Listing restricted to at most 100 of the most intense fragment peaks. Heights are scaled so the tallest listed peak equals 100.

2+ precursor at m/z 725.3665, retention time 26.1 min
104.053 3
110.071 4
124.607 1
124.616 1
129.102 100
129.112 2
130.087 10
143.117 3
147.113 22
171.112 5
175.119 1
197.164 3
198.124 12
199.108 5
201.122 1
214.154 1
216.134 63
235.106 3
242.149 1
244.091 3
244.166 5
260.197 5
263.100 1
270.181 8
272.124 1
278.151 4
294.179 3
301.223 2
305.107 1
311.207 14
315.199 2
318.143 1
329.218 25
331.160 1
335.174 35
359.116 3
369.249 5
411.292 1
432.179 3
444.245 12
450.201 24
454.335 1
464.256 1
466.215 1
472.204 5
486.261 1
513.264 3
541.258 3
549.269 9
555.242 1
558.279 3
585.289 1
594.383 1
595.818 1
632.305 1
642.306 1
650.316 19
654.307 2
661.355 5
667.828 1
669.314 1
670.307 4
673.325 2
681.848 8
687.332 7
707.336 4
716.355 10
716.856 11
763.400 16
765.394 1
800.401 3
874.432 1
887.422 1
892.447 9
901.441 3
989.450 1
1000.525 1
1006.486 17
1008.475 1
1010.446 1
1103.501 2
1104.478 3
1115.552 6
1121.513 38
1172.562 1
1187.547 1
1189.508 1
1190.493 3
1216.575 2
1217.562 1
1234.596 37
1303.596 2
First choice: SKIDNELTVN(deam)GMK (confidence 0.99)
PTMs: deamidation on N10; Monoisotopic mass: 1448.7181 Da; Backbone bonds with an ion: 12 of 12; Species: Psylliodes chrysocephalus; Residues whose order the peaks leave open: none
Identified fragments:
104.053 immonium M
129.102 y1-H2O
130.087 y1-NH3
147.113 y1
198.124 b2-H2O
199.108 b2-NH3
201.122 internal-TV
216.134 b2
244.091 internal-NE
272.124 internal-VN(deam)G
278.151 y2
301.223 a3
311.207 b3-H2O
329.218 b3
335.174 y3
359.116 internal-DNE
444.245 b4
450.201 y4
472.204 internal-IDNE
541.258 b5-NH3
549.269 y5
632.305 y6-H2O
650.316 y6
669.314 b6-H2O
670.307 b6-NH3
681.848 y12++
687.332 b6
716.355 parent-H2O++
716.856 parent-NH3++
763.400 y7
874.432 y8-H2O
892.447 y8
989.450 y9-NH3
1000.525 b9
1006.486 y9
1103.501 y10-H2O
1104.478 y10-NH3
1115.552 b10
1121.513 y10
1216.575 y11-H2O
1217.562 y11-NH3
1234.596 y11

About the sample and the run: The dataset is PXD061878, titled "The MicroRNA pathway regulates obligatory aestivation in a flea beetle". In terms of species, the sample is from Psylliodes chrysocephalus. Experimental condition: material: whole body, adult females (pool of 4). Protease for the digest: trypsin. Instrument: Q Exactive (fragmentation by HCD).